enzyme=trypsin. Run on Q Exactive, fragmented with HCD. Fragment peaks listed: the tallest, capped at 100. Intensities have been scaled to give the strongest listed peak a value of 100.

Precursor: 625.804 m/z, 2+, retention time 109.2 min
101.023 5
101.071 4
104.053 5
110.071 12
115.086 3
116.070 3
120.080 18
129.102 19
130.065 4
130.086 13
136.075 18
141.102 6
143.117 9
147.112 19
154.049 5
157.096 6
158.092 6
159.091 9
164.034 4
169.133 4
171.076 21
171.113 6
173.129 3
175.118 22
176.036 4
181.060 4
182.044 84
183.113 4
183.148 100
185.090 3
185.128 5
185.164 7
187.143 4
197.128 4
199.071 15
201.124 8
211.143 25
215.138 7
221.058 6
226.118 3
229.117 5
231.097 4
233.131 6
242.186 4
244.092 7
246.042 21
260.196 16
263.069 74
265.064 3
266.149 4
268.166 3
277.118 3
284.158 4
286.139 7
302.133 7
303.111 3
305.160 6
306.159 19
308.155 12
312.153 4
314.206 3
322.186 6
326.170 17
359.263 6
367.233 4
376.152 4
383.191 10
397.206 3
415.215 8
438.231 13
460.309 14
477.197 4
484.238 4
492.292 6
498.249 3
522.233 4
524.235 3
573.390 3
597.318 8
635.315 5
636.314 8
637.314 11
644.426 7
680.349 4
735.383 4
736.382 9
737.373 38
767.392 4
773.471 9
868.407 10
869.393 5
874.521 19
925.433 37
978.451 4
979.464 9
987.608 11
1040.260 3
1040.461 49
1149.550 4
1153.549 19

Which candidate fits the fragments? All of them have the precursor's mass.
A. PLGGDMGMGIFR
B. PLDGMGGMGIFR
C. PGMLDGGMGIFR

Choice B (PLDGMGGMGIFR). b and y ions matched: 8 for A, 12 for B and 6 for C.

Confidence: firm
Labelled peaks:
175.118 → y1
322.186 → y2
492.292 → y4
680.349 → y6
737.373 → y7
868.407 → y8
925.433 → y9
1040.461 → y10
1153.549 → y11
211.143 → b2
326.170 → b3
383.191 → b4
158.092 → y1-NH3
305.160 → y2-NH3
183.148 → a2
286.139 → int LDG
303.111 → int GMGG
104.053 → imm(M)
120.080 → imm(F)